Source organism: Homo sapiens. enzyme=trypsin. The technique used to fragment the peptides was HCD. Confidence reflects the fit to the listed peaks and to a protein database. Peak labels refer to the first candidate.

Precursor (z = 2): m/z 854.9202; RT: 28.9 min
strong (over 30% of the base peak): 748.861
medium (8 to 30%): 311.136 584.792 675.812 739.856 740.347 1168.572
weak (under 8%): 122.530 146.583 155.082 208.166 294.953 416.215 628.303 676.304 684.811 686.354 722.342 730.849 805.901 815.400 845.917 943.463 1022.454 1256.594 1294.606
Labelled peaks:
416.215  y4
686.354  y6
815.400  y7
943.463  y8
1168.572  y10
584.792  y10++
628.303  y11++
748.861  y14++
739.856  y14-H2O++
740.347  y14-NH3++
845.917  precursor-H2O++
155.082  PG internal
Ranked matches: {"(ac)-GLPGSSPQQENRPGDK": "90%"}
Modifications: acetylation on the N-terminus | Chemical formula: C70H113N23O27 | Calculated mass: 1707.8176 Da | Precursor error: +4.8 ppm | Share of listed intensity explained: 74% | Bonds covered: 7 of 15 | Protein's organism: Homo sapiens | Measured neutral mass: 1707.826 Da | Stretches of unproven order: G1-L2, P3-S5, P7-Q8, N11-R12, P13-K16